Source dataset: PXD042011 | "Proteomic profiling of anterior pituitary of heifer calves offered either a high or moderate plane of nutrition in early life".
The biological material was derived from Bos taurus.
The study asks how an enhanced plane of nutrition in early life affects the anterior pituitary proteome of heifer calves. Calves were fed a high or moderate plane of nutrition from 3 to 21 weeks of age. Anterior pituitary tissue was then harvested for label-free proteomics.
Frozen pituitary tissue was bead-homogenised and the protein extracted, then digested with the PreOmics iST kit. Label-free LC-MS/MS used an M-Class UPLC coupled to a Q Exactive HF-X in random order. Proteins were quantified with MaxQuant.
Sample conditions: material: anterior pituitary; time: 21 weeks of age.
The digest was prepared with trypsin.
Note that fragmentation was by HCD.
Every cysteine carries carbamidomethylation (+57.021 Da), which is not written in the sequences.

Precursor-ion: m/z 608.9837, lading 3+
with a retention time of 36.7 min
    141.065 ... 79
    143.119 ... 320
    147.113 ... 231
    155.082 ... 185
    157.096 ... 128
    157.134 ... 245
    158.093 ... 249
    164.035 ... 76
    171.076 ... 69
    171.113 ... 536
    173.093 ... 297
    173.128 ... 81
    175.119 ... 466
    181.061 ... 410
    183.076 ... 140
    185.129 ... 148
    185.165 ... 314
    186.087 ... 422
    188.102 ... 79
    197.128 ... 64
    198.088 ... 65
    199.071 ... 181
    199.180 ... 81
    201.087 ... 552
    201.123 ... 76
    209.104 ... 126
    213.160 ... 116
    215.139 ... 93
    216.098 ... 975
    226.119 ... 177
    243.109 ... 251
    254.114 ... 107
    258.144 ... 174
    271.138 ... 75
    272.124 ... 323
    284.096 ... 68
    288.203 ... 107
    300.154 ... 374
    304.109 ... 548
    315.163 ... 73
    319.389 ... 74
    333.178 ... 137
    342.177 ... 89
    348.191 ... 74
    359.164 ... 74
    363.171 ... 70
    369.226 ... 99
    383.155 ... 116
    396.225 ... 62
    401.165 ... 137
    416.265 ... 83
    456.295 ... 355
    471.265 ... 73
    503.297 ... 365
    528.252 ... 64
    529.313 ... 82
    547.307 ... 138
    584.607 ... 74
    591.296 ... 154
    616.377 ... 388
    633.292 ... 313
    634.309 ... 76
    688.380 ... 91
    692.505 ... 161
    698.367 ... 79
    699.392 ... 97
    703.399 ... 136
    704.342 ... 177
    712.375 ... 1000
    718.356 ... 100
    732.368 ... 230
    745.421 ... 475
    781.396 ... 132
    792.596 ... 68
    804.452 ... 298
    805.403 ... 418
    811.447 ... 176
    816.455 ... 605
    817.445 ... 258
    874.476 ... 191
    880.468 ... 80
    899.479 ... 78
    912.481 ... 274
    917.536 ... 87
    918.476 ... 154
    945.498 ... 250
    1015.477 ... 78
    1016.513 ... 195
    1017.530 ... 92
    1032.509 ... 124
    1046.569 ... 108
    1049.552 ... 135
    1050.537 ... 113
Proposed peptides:
- SQFSVAGVHTVPGSPQAR (very strong)
Theoretical neutral mass: 1823.9278 Da | Mass error: +0.8 ppm | Share of listed intensity explained: 23% | Bonds covered: 9 of 17 | From protein: Tensin-1 (TNS1, Q9GLM4) | Residues: 1312-1329
Peak annotations:
- 158.093: y1-NH3
- 175.119: y1
- 188.102: a2
- 198.088: b2-H2O
- 199.071: b2-NH3
- 216.098: b2
- 258.144: internal SVA
- 271.138: y5-NH3++
- 363.171: b3
- 471.265: y4
- 688.380: y14++
- 712.375: y7
- 781.396: b16-H2O++
- 811.447: y8
- 912.481: y9
- 1032.509: y10-NH3
- 1049.552: y10